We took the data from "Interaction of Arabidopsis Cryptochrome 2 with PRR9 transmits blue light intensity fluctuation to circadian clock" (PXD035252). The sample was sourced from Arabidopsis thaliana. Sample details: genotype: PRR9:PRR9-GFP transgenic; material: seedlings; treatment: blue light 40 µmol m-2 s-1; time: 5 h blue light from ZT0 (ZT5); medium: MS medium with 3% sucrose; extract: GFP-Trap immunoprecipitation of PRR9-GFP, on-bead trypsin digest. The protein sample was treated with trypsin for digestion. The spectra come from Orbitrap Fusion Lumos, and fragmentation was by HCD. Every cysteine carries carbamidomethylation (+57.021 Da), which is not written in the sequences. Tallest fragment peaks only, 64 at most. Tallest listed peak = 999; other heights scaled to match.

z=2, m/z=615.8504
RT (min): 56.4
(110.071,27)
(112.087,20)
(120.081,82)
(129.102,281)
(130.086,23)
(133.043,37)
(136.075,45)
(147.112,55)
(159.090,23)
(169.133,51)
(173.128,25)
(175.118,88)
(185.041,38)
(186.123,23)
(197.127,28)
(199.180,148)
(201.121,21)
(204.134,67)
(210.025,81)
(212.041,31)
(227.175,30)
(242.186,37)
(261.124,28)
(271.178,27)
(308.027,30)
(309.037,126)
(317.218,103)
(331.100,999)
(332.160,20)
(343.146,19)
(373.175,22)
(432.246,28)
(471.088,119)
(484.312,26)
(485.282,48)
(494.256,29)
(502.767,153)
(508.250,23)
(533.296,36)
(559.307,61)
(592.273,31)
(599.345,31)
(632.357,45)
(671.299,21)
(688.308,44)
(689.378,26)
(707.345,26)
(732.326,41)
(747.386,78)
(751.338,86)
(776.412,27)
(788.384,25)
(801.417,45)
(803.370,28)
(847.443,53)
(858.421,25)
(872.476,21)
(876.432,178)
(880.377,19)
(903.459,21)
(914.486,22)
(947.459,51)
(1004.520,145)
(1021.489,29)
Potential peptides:
1. ILKEDVTDLGK	confident, 99%
Mods: none
Precursor error: -0.4 ppm
Matched intensity: 37%
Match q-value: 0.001
Measured neutral mass: 1229.686 Da
Specificity: one end was not made by the enzyme
Order taken from the database: none
Annotated peaks:
129.102: y1-H2O
130.086: y1-NH3
147.112: y1
186.123: y2-H2O
199.180: a2
204.134: y2
227.175: b2
317.218: y3
432.246: y4
484.312: b4
494.256: y9-NH3 2+
502.767: y9 2+
533.296: y5
559.307: y10 2+
599.345: b5
632.357: y6
747.386: y7
858.421: y8-H2O
876.432: y8
914.486: b8
1004.520: y9